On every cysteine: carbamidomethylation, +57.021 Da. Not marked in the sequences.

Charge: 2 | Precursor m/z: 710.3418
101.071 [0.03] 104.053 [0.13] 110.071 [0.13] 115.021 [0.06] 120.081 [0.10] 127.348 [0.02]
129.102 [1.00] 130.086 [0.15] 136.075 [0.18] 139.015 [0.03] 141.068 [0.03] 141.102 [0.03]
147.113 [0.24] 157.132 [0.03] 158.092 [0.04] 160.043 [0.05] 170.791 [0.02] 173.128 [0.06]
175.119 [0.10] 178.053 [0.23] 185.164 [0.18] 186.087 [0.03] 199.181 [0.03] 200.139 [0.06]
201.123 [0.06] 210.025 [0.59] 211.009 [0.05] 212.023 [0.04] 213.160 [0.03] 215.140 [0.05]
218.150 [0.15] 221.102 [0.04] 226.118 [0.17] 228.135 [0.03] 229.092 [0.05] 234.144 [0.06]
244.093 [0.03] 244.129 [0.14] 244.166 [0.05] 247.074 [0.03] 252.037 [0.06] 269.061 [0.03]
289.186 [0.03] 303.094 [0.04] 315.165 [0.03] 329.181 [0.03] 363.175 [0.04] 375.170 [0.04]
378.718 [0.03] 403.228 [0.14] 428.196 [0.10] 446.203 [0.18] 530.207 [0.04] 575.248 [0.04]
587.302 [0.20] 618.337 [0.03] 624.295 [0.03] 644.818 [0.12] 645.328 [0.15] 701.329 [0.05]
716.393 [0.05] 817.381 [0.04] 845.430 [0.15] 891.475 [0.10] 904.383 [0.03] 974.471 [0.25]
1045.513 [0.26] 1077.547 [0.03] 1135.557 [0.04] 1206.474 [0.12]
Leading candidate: MDKAEEEAINAAK, probability 99%
Modifications: none; Explained intensity: 50%; Cleavages seen: 11 of 12; Measured neutral mass: 1418.669 Da; Order not fixed by the main ion series: E7-A8
Peak labels: 104.053 imm(M) | 129.102 y1-H2O | 130.086 y1-NH3 | 147.113 y1 | 200.139 y2-H2O | 201.123 y2-NH3 | 218.150 y2 | 247.074 b2 | 289.186 y3 | 315.165 int(DKA) | 329.181 int(KAE) | 375.170 b3 | 403.228 y4 | 428.196 b4-H2O | 446.203 b4 | 575.248 b5 | 587.302 y11^2+ | 644.818 y12^2+ | 701.329 parent-H2O^2+ | 716.393 y7 | 845.430 y8 | 904.383 b8 | 974.471 y9 | 1045.513 y10

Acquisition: Enzyme: trypsin. Source instrument: Q Exactive HF.